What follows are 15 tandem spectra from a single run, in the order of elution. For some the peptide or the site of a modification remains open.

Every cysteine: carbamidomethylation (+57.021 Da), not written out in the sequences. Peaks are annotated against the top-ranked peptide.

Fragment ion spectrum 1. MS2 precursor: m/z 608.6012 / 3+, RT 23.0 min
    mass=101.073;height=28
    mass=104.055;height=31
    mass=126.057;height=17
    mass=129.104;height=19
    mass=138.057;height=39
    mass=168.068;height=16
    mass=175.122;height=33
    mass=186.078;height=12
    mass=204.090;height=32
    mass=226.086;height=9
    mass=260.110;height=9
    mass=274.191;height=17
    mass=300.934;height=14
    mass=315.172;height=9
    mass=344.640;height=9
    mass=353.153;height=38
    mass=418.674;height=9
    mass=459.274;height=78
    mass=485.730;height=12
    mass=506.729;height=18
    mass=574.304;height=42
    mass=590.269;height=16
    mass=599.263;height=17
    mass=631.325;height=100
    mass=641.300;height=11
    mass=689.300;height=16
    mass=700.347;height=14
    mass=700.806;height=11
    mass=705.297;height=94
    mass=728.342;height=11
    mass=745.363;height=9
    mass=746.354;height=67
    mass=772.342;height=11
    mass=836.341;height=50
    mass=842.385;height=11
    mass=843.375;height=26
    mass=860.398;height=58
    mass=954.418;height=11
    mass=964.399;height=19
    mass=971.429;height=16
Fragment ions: no ion series assigned
First choice: none found

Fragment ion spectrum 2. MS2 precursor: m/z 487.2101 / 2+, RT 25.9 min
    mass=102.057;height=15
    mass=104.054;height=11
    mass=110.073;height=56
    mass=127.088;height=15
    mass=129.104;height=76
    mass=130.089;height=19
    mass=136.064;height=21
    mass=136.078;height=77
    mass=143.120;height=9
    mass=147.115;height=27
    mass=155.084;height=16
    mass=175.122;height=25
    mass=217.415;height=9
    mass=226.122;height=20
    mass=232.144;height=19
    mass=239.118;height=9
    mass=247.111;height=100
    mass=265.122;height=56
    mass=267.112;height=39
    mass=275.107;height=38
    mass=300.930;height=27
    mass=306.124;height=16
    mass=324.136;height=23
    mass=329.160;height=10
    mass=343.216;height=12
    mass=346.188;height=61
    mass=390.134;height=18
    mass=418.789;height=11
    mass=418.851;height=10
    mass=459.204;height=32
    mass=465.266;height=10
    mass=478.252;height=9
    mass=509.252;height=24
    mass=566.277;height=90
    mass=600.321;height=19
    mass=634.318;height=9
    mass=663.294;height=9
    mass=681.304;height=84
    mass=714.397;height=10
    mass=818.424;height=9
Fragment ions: 566.28 is y5, 681.30 is y6, 136.08 is Y immonium, 346.19 is y3, 265.12 is a2, 275.11 is b2-H2O, 175.12 is y1, 509.25 is y4, 232.14 is y2, 390.13 is b3-H2O, 102.06 is a1, 329.16 is y3-NH3, 663.29 is y6-H2O
First choice: EYDGYNGR
Posterior probability: 0.99
Precursor mass error: +12.2 ppm
Matched intensity: 46%

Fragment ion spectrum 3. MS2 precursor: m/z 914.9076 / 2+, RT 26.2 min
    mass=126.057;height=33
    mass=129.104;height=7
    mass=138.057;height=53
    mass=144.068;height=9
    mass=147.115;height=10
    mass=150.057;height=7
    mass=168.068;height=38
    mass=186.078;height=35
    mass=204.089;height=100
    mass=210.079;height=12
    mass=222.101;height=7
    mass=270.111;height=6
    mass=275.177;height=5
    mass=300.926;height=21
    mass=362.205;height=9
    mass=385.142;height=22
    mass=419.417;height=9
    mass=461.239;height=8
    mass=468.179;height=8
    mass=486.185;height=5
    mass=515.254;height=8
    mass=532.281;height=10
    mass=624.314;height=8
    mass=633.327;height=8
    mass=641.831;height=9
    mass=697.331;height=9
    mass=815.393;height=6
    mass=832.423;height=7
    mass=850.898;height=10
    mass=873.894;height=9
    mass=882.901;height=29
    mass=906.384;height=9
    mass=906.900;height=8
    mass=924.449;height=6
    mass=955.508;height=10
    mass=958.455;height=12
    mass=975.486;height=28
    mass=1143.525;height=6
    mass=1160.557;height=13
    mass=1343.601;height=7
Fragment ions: no ion series assigned
First choice: no reliable match

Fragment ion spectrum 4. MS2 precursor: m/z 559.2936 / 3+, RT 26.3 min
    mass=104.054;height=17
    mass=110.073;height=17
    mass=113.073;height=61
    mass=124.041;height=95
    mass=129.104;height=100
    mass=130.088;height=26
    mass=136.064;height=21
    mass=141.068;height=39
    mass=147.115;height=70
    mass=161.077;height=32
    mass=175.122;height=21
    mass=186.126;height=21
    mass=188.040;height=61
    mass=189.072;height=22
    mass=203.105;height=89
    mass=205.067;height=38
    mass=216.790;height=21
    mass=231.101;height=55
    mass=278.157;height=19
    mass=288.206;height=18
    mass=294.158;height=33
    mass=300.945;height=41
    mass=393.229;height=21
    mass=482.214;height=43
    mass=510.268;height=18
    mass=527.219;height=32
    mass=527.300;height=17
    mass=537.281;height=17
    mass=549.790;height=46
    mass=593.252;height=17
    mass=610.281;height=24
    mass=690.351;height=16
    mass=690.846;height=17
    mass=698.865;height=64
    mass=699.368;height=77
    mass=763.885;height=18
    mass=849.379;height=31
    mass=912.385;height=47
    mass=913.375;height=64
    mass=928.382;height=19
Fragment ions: no ion series assigned
First choice: unknown

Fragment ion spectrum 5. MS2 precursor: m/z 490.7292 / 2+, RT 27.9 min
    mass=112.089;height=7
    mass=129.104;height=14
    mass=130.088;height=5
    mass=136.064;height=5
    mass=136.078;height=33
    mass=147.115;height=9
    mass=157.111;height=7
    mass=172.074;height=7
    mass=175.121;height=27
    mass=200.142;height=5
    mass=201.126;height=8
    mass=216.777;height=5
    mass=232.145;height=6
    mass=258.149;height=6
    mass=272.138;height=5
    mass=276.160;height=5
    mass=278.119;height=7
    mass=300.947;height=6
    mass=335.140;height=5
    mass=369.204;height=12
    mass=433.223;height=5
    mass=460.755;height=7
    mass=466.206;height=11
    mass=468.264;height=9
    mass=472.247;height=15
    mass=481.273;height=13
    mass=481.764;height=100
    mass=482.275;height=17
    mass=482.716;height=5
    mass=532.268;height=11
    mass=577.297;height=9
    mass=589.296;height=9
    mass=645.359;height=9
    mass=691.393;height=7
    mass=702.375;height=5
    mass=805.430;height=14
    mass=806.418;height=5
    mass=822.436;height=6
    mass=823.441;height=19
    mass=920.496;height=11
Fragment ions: no ion series assigned
First choice: unidentified

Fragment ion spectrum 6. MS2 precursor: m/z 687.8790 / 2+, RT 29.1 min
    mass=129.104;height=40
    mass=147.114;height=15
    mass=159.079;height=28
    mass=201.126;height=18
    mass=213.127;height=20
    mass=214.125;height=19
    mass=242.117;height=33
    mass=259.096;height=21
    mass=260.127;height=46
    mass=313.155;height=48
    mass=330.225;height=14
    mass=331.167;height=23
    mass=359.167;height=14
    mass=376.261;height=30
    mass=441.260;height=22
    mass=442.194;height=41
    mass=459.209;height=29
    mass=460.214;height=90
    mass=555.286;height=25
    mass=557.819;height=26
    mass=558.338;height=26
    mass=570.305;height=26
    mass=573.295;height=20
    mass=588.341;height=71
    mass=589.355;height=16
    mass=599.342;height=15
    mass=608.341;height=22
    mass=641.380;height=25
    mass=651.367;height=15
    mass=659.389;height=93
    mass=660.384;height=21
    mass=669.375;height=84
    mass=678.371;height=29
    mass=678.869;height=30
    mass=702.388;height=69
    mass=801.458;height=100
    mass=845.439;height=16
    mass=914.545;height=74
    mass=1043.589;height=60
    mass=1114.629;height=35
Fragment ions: no ion series assigned
First choice: not identified

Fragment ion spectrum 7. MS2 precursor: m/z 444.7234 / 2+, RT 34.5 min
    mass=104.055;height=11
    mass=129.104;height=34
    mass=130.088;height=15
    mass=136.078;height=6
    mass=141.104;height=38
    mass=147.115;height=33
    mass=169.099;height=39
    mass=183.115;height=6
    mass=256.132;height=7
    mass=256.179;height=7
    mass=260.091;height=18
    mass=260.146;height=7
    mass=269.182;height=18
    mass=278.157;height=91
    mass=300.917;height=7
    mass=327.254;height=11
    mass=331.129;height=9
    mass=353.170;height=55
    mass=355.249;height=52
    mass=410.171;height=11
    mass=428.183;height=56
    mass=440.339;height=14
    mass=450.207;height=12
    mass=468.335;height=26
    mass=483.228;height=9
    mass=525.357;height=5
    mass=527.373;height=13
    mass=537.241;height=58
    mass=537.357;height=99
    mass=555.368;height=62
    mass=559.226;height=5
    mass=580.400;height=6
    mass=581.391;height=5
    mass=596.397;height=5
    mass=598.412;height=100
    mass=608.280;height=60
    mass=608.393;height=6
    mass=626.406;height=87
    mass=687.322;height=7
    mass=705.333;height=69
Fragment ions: no ion series assigned
First choice: no confident match

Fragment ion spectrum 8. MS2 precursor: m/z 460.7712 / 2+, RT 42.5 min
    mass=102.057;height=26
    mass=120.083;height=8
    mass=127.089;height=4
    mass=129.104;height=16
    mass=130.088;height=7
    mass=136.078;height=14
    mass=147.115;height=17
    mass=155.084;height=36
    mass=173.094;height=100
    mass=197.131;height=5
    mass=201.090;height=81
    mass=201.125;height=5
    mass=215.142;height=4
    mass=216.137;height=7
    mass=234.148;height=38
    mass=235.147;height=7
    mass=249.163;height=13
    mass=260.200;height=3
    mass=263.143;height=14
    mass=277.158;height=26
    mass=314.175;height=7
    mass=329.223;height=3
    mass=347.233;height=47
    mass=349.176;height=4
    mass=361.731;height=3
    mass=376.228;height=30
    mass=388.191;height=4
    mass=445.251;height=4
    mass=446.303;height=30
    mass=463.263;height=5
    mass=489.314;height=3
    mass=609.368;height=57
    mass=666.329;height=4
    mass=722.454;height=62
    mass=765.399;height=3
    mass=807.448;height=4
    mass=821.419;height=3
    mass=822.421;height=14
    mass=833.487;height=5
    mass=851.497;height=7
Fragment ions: 136.08 is Y immonium, 201.13 is a2, 807.45 is y6
First choice: IDQLYLR
Posterior probability: 0.25
Next best: TGSVEVISK as its M+1 isotope, probability 0.05
Another sequence also explains some of the peaks.

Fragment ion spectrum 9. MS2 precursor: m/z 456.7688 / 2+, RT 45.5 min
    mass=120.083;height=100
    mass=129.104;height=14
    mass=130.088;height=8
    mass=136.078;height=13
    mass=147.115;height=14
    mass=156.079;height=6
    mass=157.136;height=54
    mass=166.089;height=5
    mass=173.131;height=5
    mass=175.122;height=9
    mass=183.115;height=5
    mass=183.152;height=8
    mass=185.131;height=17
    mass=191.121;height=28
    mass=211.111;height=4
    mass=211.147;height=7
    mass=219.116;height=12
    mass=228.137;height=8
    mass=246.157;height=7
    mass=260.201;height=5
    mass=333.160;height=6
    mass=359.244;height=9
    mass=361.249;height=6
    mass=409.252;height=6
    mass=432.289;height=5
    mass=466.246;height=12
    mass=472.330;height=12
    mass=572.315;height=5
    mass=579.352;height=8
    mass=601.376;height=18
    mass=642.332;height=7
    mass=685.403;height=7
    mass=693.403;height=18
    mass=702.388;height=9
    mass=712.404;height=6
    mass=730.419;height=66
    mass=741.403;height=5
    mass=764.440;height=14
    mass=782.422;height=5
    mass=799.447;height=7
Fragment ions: 129.10 is y1-H2O, 147.12 is y1, 136.08 is Y immonium, 228.14 is b2, 130.09 is y1-NH3, 799.45 is y6, 685.40 is y5, 409.25 is y3, 572.32 is y4, 782.42 is y6-NH3, 211.11 is b2-NH3
First choice: LNLYYVK
Posterior probability: 0.90
Precursor mass error: +12.5 ppm
Matched intensity: 16%

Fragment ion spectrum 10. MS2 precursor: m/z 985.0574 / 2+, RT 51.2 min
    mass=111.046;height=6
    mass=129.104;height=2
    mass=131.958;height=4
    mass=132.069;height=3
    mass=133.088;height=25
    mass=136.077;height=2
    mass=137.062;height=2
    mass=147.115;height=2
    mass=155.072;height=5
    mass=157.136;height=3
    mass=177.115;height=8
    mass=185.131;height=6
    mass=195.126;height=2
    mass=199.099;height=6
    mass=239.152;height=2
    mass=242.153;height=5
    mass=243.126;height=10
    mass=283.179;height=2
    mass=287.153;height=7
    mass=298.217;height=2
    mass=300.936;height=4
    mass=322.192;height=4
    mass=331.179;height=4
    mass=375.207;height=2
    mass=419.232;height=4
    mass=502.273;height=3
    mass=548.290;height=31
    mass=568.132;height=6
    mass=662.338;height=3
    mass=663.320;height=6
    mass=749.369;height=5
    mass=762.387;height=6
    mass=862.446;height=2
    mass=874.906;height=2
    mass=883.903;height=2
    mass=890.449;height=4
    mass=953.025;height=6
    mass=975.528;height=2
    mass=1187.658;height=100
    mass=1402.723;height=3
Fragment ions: no ion series assigned
First choice: no peptide assigned

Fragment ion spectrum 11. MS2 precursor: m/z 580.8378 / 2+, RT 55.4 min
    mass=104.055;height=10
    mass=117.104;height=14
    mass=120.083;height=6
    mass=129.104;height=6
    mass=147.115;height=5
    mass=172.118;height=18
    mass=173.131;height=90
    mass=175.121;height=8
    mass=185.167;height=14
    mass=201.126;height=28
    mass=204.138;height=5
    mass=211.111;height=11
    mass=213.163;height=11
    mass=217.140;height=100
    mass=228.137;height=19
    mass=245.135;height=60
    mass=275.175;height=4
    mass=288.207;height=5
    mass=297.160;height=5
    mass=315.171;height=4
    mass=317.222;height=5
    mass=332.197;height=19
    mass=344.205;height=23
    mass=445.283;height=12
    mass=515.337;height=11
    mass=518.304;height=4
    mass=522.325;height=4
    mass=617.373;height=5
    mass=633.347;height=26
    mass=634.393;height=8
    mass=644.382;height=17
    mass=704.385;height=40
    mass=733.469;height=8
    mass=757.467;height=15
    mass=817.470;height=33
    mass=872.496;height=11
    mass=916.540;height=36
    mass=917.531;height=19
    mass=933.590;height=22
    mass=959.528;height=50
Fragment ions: no ion series assigned
First choice: no reliable match

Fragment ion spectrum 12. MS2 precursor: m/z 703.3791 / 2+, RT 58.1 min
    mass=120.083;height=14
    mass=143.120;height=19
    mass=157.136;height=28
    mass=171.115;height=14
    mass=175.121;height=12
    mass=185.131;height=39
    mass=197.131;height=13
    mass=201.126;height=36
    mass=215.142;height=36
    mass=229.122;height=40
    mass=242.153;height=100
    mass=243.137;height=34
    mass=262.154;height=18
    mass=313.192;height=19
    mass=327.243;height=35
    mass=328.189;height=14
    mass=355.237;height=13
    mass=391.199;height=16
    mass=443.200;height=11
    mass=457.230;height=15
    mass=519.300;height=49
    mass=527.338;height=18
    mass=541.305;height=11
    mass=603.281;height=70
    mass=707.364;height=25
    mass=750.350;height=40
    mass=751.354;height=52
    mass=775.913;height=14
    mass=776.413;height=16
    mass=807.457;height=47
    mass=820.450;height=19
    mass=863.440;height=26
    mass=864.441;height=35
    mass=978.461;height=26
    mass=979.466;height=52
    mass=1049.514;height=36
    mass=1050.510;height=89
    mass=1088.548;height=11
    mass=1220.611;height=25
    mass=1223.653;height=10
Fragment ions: no ion series assigned
First choice: unidentified

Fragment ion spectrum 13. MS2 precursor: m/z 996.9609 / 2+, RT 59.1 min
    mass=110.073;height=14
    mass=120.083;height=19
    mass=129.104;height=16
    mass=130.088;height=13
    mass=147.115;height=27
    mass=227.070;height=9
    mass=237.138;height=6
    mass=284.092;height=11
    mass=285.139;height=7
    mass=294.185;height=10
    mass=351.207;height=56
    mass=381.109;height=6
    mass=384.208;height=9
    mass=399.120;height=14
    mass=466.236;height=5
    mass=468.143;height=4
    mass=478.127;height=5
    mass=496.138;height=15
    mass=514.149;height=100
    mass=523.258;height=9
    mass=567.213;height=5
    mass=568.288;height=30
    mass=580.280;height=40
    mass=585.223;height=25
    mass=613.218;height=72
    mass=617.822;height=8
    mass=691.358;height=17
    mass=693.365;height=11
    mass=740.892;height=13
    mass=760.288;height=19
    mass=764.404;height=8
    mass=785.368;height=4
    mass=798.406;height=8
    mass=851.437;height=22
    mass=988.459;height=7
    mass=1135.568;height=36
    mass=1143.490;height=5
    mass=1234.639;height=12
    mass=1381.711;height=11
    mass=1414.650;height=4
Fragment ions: no ion series assigned
First choice: none found

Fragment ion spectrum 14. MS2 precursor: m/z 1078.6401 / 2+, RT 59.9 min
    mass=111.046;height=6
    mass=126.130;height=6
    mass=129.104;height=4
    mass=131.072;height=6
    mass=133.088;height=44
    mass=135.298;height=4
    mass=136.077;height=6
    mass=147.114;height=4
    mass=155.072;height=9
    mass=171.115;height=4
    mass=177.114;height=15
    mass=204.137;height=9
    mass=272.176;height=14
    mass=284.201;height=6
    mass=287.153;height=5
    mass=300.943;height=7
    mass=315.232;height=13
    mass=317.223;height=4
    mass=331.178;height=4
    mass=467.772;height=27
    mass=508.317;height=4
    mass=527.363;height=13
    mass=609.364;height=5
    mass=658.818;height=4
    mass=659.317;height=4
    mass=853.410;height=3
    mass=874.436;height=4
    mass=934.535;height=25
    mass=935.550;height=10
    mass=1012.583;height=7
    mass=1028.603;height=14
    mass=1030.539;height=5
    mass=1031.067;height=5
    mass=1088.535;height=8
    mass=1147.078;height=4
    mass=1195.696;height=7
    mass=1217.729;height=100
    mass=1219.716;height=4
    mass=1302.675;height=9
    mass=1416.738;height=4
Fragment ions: no ion series assigned
First choice: not identified

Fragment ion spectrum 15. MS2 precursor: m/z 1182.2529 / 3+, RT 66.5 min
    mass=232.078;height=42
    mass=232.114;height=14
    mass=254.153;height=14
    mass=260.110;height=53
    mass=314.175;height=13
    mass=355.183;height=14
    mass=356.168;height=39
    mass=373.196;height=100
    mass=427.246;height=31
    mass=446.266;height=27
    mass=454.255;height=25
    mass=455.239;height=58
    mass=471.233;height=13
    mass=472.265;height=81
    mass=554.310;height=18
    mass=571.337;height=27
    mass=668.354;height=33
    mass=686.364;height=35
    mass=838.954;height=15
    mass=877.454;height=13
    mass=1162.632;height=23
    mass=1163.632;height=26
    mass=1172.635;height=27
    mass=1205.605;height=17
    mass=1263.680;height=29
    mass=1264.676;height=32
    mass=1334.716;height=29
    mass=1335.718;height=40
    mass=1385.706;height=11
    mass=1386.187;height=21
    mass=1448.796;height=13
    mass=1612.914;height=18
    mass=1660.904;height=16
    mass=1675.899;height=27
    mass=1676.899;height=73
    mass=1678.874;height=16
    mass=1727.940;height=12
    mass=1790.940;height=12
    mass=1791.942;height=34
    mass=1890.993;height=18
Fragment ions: no ion series assigned
First choice: unknown

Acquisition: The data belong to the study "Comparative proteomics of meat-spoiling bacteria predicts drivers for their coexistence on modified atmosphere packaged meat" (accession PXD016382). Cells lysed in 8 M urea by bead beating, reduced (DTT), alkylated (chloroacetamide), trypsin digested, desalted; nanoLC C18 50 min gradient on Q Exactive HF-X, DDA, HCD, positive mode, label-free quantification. Experimental condition: material: bacterial cells; medium: meat simulation medium; time: exponential growth phase. The digest was prepared with trypsin. Instrument: Q Exactive HF-X (fragmentation by HCD).